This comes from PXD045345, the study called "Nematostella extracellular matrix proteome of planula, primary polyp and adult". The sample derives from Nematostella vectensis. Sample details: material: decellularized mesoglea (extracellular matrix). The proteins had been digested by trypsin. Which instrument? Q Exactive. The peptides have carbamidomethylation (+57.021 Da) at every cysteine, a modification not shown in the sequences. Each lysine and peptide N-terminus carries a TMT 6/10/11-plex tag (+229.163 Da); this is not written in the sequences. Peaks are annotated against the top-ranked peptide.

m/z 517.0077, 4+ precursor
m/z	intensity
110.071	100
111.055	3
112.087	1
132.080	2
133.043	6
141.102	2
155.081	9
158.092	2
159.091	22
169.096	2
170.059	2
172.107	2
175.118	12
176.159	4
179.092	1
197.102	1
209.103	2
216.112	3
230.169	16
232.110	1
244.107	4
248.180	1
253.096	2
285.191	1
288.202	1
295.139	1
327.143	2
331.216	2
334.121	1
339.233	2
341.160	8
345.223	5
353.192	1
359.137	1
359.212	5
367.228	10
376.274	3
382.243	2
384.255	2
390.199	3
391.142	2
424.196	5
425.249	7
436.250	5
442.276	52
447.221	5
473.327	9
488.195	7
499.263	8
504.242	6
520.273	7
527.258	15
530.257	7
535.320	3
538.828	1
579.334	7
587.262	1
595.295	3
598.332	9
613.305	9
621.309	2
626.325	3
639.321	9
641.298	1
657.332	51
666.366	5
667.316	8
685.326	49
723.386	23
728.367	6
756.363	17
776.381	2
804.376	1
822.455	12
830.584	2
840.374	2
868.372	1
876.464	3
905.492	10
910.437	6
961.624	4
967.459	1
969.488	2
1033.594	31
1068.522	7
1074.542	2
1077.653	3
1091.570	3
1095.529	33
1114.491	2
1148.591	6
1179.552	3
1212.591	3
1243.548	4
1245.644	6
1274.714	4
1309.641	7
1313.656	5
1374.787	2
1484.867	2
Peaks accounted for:
y1 +R 175.118
y2 +L 288.202
y3 +G 345.223
y4 +P 442.276
y5 +H 579.334
y6 +S 666.366
y7 +G 723.386
y8 +V 822.455
y9 +M(ox) 969.488
y11 +GW 1212.591
y12 +P 1309.641
b1 +C 390.199
b2 +G 447.221
b4 +TH 685.326
b5 +A 756.363
b7 +PG 910.437
b9 +WM(ox) 1243.548
y1-NH3 158.092
y4-NH3 425.249
y7-H2O^2 353.192
y9-CH4SO 905.492
y10-CH4SO 1091.570
y11-CH4SO 1148.591
y12-CH4SO 1245.644
b3-H2O 530.257
b4-H2O 667.316
b9-CH4SO 1179.552
a3 520.273
a4 657.332
a5 728.367
internal AP-CO 141.102
internal PG 155.081
internal AP 169.096
internal HA 209.103
internal GW-CO 216.112
internal GW 244.107
internal WM(ox) 334.121
internal PGW 341.160
internal GWM(ox) 391.142
internal PGWM(ox) 488.195
internal PGWM(ox)V 587.262
H immonium 110.071
R-NH3 immonium 112.087
C(cam) immonium 133.043
W immonium 159.091
intact tag 230.169
Call: CGTHAPGWM(ox)VGSHPGLR 99%
Elemental formula: C86[13C]4H138N27[15N]O24S2 | Precursor mass error: +1.6 ppm | Bonds covered: 15 of 16 | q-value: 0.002 | Order not shown by the fragments: T3-H4